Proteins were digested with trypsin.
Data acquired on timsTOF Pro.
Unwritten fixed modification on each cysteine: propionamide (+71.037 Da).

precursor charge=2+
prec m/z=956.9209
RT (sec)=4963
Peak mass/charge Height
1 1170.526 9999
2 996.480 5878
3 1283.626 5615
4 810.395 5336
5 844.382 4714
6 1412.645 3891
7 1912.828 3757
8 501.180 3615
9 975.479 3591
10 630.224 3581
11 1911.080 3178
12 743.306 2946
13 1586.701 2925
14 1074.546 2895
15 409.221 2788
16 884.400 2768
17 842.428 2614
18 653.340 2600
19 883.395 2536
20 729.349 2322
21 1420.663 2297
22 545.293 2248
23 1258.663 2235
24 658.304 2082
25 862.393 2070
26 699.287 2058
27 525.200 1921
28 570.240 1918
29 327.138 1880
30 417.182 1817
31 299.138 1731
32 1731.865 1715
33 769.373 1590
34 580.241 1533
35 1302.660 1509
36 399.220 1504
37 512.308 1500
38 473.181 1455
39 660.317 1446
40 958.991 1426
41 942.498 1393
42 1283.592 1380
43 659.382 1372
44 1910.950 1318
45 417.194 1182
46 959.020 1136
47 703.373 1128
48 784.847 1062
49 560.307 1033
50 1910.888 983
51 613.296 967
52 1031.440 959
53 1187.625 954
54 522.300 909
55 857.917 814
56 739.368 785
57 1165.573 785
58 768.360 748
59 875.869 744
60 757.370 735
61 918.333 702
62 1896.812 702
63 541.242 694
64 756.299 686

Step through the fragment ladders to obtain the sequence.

The precursor's neutral mass is 1911.827 Da, given m/z 956.9209 and charge 2+.

y series, C-terminal end first, starting from the mass of water plus a proton (19.018):
y? 409.221: +390.203 = an open gap
y? 522.300: +113.079 = L/I
y? 653.340: +131.040 = M
y? 768.360: +115.020 = D
y? 883.395: +115.035 = D
y? 996.480: +113.085 = L/I
y? 1170.526: +174.046 = C(+71.04)
y? 1283.626: +113.100 = L/I
y? 1586.701: +303.075 = tentatively C(+71.04) + E, order unknown
Last y ion to whole peptide (MH+): 326.13 = perhaps Y + Y

We read the b series from the N-terminus, starting from a proton (1.007):
b2 327.138: +326.131 = perhaps Y + Y
b3 501.180: +174.042 = C(+71.04)
b4 630.224: +129.044 = E
b5 743.306: +113.082 = L/I

From these steps alone: <gap 326.131>CELCLDDML<gap 390.203>. L = Leu or Ile.

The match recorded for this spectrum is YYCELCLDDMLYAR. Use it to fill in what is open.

Gap 326.131 -> YY (326.127)
Gap 390.203 -> YAR (390.202)
Whole peptide: calculated 1911.821 Da, measured 1911.827.

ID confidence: high, 99%
Peak labels:
ion	m/z
y3	409.22
y4	522.30
y5	653.34
y6	768.36
y7	883.40
y8	996.48
y9	1170.53
y10	1283.63
y11	1412.65
y12	1586.70
b2	327.14
b3	501.18
b4	630.22
b5	743.31
y12-H2O++	784.85
a2	299.14
a3	473.18
prec	1912.83
int. CEL	417.18
int. YCEL	580.24
y7 13C	884.40